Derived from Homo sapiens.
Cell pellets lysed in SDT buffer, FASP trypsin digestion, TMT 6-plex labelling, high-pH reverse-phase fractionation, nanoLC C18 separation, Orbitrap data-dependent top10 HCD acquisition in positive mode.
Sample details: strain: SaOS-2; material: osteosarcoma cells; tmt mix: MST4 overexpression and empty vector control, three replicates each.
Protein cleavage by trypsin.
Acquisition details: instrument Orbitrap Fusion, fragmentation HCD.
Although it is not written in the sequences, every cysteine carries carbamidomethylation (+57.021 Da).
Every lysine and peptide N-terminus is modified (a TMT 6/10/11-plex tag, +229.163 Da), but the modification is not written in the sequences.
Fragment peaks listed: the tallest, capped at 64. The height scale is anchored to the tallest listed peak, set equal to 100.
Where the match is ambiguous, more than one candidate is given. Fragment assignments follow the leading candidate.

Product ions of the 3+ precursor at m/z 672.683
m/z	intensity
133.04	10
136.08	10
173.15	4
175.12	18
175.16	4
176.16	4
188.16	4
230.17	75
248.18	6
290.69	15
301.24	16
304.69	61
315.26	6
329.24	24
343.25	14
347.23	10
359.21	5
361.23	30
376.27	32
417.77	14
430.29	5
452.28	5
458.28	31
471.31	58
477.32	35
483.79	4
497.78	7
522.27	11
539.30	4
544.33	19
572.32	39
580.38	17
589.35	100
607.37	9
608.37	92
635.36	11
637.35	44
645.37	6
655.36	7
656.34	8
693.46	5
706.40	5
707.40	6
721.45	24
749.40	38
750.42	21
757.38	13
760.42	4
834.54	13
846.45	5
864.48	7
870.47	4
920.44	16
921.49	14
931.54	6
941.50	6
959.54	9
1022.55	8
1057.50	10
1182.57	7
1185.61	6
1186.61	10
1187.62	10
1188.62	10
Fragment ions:
* 230.17 = whole tag
* 749.40 = b4
* 175.12 = y1
* 920.44 = y8
* 757.38 = y7
* 635.36 = b3
* 522.27 = b2
* 136.08 = immonium Y
* 1057.50 = y9
* 959.54 = b6
* 656.34 = y6
* 931.54 = a6
* 846.45 = b5
* 359.21 = b1
Interpretation: EYLNPLHYTGPPTER
ID confidence: very high, 99%
Mods: only the fixed ones
Explained intensity: 21%
Bonds covered: 10 of 14
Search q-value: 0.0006
Organism: Homo sapiens
Observed mass: 2015.027 Da
Order taken from the database: G10-E14